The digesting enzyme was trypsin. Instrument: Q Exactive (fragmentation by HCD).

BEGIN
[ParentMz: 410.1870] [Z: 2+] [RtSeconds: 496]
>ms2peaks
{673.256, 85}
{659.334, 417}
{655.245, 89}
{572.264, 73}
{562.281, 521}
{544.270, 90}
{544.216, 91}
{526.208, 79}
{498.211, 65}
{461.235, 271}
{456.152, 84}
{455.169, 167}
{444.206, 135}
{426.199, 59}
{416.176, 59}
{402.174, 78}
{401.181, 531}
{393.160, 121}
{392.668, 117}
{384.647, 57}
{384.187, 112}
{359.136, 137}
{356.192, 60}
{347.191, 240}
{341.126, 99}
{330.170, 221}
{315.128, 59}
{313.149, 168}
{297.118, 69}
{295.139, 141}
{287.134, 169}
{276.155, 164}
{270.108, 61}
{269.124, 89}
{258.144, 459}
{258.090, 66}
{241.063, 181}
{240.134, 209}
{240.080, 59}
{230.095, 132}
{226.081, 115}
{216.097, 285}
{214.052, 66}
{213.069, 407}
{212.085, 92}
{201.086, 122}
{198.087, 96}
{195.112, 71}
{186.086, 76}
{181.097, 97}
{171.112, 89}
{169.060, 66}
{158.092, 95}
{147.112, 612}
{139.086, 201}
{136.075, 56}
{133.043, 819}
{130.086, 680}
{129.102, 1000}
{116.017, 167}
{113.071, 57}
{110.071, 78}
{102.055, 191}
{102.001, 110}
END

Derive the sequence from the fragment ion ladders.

For the precursor at m/z 410.1870 in charge state 2+, the neutral mass is 818.359 Da.

y series, reading in from the C-terminus, initial value water plus a proton (19.018):
y1 147.112: +128.094 = K
y2 276.155: +129.043 = E
y3 347.191: +71.036 = A
y4 461.235: +114.044 = N
y5 562.281: +101.046 = T
y6 659.334: +97.053 = P
From the final y ion to the full peptide (MH+): 160.03 = C(+57.02)

b series, read from the N-terminus, starting from a proton (1.007):
b2 258.090: +257.083 = a mass that would fit C(+57.02) + P, or E + Q
b3 359.136: +101.046 = T
b5 544.216: +185.080 = a mass that would fit A + N, or G + Q
b6 673.256: +129.040 = E
Taking water and the last b ion from MH+ leaves 128.10 = K

The assignment is C(cam)PTNAEK, and calculation gives its mass as 818.359 Da.

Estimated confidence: 0.99
Peaks accounted for: imm(E) (102.055), y1-H2O (129.102), y1-NH3 (130.086), a1 (133.043), y1 (147.112), internal-NA-CO (158.092), internal-NA (186.086), internal-TN-H2O (198.087), internal-AE (201.086), internal-TN (216.097), a2 (230.095), b2-H2O (240.080), b2 (258.090), y2-H2O (258.144), internal-TNA-H2O (269.124), y2 (276.155), internal-TNA (287.134), internal-PTN-H2O (295.139), internal-NAE-H2O (297.118), internal-PTN (313.149), internal-NAE (315.128), y6++ (330.170), b3-H2O (341.126), y3 (347.191), b3 (359.136), internal-PTNA (384.187), p-H2O++ (401.181), internal-TNAE (416.176), y4-NH3 (444.206), b4-H2O (455.169), b4-NH3 (456.152), y4 (461.235), b5-H2O (526.208), b5 (544.216), y5-H2O (544.270), y5 (562.281), b6-H2O (655.245), y6 (659.334), b6 (673.256)